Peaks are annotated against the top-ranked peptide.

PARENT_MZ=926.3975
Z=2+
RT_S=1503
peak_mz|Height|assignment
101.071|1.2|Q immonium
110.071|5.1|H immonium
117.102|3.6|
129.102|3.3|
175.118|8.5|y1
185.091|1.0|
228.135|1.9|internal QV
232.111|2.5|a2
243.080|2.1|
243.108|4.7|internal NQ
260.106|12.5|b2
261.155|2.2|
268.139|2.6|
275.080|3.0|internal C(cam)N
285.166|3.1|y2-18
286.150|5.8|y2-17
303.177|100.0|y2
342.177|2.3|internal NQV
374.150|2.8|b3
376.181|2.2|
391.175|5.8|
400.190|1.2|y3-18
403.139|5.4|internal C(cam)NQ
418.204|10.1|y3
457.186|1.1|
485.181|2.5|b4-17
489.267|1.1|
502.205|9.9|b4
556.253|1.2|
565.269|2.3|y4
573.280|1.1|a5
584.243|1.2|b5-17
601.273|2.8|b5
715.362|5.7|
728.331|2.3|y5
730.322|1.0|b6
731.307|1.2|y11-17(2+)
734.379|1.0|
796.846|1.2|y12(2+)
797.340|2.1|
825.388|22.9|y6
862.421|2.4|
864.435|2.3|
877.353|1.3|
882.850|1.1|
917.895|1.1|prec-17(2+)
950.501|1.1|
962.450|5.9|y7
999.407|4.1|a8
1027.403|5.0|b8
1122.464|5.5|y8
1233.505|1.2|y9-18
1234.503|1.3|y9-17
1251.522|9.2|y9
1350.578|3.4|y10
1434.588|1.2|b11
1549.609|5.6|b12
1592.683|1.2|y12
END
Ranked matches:
1. VC(cam)NQVEC(cam)HPYFN(deam)QR (confident, 99%)
PTMs: carbamidomethylation on C2, carbamidomethylation on C7 and deamidation on N12
Chemical formula: C78H114N24O25S2
Mass error: -1.3 ppm

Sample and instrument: Organism(s): Homo sapiens. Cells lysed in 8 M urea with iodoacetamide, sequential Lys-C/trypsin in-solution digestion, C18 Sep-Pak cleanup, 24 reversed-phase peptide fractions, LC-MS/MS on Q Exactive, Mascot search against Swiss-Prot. Recorded for this sample: run type: fraction series; strain: MHCC97H; material: cells; health: hepatocellular carcinoma; method: Q Exactive, data-dependent LC-MS/MS. Peptides were fragmented with HCD.